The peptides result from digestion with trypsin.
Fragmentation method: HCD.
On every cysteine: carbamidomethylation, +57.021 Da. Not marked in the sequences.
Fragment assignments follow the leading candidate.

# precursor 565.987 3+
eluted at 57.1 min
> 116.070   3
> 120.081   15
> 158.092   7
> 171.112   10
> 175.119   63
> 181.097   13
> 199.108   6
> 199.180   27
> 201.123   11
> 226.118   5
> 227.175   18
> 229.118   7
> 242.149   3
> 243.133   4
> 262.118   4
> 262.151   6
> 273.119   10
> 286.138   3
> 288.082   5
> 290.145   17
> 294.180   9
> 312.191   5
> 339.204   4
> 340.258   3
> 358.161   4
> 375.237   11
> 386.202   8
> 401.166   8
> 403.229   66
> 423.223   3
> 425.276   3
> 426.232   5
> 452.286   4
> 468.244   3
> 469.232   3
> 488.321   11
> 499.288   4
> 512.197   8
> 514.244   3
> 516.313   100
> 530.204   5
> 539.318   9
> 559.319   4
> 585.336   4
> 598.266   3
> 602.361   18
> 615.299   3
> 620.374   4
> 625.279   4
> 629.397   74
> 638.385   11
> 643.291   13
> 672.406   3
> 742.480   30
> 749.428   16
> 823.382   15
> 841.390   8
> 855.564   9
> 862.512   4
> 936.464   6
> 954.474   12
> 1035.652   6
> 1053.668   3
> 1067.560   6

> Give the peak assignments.
- y1, 175.12
- y2, 290.15
- y3, 403.23
- y4, 516.31
- y5, 629.40
- y6, 742.48
- y7, 855.56
- y9, 1053.67
- b2, 171.11
- b3, 286.14
- b4, 401.17
- b6, 643.29
- b8, 841.39
- b9, 954.47
- b10, 1067.56
- y1-NH3, 158.09
- y2-NH3, 273.12
- y3-NH3, 386.20
- y4-NH3, 499.29
- y9-H2O, 1035.65
- b6-H2O, 625.28
- b8-H2O, 823.38
- b9-H2O, 936.46
- a6, 615.30
- int PT-H2O, 181.10
- int PT, 199.11
- int LL-CO, 199.18
- int DL-CO, 201.12
- int LL, 227.18
- int DL, 229.12
- int LE, 243.13
- int GDD, 288.08
- int PTL-H2O, 294.18
- int PTL, 312.19
- int LLL, 340.26
- int DLE, 358.16
- int PTLL, 425.28

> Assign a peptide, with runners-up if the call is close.
LGDDLEPTLLLLLDR
Assignment confidence: 0.98
Alternatives: none